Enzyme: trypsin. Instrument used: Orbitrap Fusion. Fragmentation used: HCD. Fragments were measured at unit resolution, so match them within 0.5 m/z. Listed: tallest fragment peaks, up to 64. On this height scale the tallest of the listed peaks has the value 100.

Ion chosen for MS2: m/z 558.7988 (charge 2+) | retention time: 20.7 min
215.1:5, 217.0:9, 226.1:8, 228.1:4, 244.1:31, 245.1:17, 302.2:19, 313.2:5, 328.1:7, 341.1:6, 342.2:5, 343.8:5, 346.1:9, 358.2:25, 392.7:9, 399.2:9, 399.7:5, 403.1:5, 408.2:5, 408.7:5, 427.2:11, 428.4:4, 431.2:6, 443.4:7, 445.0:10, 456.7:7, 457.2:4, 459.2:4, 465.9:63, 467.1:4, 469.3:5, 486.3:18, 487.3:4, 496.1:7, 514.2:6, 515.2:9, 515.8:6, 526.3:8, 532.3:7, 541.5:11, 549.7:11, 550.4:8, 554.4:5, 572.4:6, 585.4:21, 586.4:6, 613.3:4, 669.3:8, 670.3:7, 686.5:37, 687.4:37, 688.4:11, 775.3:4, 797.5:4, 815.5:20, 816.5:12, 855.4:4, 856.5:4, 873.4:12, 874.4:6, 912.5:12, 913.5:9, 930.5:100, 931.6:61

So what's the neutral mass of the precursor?
1115.583 Da; that is (m/z − 1.00728) times 2.

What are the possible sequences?
1) SVDETVKNPK (prob. 99%)

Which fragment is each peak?
* 244.1 = y2
* 358.2 = y3
* 486.3 = y4
* 585.4 = y5
* 686.5 = y6
* 343.8 = y6 2+
* 815.5 = y7
* 930.5 = y8
* 465.9 = y8 2+
* 302.2 = b3
* 431.2 = b4
* 532.3 = b5
* 873.4 = b8
* 226.1 = y2-H2O
* 469.3 = y4-NH3
* 669.3 = y6-NH3
* 797.5 = y7-H2O
* 399.2 = y7-H2O 2+
* 912.5 = y8-H2O
* 514.2 = b5-H2O
* 613.3 = b6-H2O
* 855.4 = b8-H2O
* 856.5 = b8-NH3
* 515.2 = y9 2+ or b5-NH3
* 549.7 = p-H2O 2+
* 487.3 = y4 isotope
* 586.4 = y5 isotope
* 816.5 = y7 isotope
* 874.4 = b8 isotope
* 931.6 = y8 isotope

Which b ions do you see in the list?
b3, b4, b5 and b8.